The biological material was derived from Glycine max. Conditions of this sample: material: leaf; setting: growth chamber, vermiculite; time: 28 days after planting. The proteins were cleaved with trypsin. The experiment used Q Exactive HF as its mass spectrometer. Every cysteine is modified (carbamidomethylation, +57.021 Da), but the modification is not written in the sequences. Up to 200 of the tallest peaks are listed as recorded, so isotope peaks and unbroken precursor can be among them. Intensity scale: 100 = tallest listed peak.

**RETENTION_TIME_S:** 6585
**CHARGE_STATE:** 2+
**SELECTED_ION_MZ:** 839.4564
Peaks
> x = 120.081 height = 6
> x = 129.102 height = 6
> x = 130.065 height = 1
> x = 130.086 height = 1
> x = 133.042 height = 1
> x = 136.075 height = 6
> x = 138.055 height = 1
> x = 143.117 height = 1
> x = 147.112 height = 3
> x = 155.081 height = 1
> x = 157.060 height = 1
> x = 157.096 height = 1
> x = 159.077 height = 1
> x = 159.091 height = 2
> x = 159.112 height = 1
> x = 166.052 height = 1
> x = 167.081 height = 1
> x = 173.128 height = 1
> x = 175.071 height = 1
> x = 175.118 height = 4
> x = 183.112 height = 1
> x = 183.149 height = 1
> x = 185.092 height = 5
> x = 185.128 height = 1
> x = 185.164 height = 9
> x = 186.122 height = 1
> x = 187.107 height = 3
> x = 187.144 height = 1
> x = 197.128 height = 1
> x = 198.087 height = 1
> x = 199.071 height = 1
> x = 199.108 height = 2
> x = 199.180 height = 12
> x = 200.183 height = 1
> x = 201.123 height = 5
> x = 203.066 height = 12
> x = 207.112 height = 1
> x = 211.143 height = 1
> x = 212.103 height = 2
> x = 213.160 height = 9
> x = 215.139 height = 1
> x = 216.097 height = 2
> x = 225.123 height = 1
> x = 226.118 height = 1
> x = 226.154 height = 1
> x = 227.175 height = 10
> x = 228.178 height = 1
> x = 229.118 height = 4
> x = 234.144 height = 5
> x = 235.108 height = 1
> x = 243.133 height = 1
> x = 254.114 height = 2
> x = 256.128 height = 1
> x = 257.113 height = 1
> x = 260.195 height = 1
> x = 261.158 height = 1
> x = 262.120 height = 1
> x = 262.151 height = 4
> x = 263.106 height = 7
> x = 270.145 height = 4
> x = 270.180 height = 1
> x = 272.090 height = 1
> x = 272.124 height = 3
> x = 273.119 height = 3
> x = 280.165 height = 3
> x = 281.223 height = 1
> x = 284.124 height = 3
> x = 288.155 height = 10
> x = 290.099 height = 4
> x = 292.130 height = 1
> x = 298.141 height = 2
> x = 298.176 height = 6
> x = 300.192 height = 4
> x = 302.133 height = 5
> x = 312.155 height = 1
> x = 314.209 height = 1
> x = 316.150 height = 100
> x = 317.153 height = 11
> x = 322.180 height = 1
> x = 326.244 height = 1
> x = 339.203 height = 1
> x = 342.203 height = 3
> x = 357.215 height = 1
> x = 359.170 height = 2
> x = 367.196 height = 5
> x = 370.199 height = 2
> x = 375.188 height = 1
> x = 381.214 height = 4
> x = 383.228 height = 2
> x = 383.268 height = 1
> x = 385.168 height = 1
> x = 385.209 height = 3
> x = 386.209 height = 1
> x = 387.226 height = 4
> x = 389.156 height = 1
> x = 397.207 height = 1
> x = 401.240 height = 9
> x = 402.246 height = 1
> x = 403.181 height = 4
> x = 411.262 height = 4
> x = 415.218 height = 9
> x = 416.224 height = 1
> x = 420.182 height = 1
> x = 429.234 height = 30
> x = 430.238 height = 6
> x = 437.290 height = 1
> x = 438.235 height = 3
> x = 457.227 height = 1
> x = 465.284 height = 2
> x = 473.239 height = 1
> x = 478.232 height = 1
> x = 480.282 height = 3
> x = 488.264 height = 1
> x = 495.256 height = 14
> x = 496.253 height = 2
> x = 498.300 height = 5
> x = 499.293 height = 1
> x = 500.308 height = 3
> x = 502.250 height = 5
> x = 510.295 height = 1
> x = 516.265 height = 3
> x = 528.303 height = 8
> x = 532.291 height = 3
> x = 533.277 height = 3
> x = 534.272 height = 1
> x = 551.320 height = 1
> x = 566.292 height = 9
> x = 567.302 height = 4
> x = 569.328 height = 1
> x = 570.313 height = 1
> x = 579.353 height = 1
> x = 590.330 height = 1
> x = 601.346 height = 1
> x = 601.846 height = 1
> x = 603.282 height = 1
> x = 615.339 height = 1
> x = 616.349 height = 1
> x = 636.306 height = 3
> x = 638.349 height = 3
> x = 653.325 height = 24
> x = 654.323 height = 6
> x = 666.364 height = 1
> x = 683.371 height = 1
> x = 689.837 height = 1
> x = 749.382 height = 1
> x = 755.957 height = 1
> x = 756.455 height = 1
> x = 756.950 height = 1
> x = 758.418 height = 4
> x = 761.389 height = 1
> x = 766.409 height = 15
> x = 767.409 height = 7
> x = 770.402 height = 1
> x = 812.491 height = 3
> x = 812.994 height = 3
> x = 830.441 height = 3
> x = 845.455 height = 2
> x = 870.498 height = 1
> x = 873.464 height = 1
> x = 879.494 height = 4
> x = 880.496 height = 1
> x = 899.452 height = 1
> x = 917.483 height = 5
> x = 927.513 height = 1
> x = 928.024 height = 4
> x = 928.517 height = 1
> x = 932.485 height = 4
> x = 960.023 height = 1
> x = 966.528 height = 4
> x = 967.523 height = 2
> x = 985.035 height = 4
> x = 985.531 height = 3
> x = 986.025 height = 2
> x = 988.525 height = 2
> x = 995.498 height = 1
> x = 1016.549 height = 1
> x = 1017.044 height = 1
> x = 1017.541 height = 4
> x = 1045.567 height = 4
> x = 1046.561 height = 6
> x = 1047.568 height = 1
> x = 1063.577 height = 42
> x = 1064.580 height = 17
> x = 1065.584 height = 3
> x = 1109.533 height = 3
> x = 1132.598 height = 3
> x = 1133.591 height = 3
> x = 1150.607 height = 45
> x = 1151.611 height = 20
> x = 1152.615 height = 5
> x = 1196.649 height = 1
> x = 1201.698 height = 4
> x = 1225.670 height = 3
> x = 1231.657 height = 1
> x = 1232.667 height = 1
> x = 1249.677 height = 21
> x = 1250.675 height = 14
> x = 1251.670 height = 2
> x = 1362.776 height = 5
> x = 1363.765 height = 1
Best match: SDIIVSPSILSANFSK
Confidence: 0.99
Calculated monoisotopic mass: 1676.8985 Da
Intensity explained: 72%
Order taken from the database: S1-D2
Fragment matches:
147.112: y1 +K
234.144: y2 +S
381.214: y3 +F
495.256: y4 +N
566.292: y5 +A
653.325: y6 +S
766.409: y7 +L
879.494: y8 +I
966.528: y9 +S
1063.577: y10 +P
532.291: y10 2+
1150.607: y11 +S
1249.677: y12 +V
203.066: b2 +SD
316.150: b3 +I
429.234: b4 +I
528.303: b5 +V
615.339: b6 +S
129.102: y1-H2O
130.086: y1-NH3
478.232: y4-NH3
749.382: y7-NH3
1045.567: y10-H2O
1046.561: y10-NH3
1132.598: y11-H2O
1231.657: y12-H2O
298.141: b3-H2O
510.295: b5-H2O
175.071: a2
288.155: a3
401.240: a4
500.308: a5
157.096: internal SP-CO
159.077: internal SA
159.112: internal VS-CO
167.081: internal SP-H2O
173.128: internal SI-CO
183.112: internal SI-H2O
185.092: internal SP
185.164: internal IV-CO
187.107: internal VS
199.180: internal II-CO
201.123: internal SI
207.112: internal FS-CO
213.160: internal IV
227.175: internal II
229.118: internal DI
235.108: internal FS
254.114: internal SPS-H2O
262.120: internal NF
272.124: internal SPS
273.119: internal SAN
280.165: internal PSI-H2O
298.176: internal PSI
300.192: internal IVS
314.209: internal SIL
326.244: internal IIV
342.203: internal DII
385.209: internal SPSI
411.262: internal PSIL
569.328: internal PSILSA
120.081: imm. F
200.183: internal II-CO 13C
228.178: internal II 13C
317.153: b3 13C
386.209: internal SPSI 13C
402.246: a4 13C
430.238: b4 13C
654.323: y6 13C
767.409: y7 13C
880.496: y8 13C
967.523: y9 13C
1047.568: y10-NH3 13C
1064.580: y10 13C
1065.584: y10 13C2
1151.611: y11 13C
1152.615: y11 13C2
1232.667: y12-H2O 13C
1250.675: y12 13C
1251.670: y12 13C2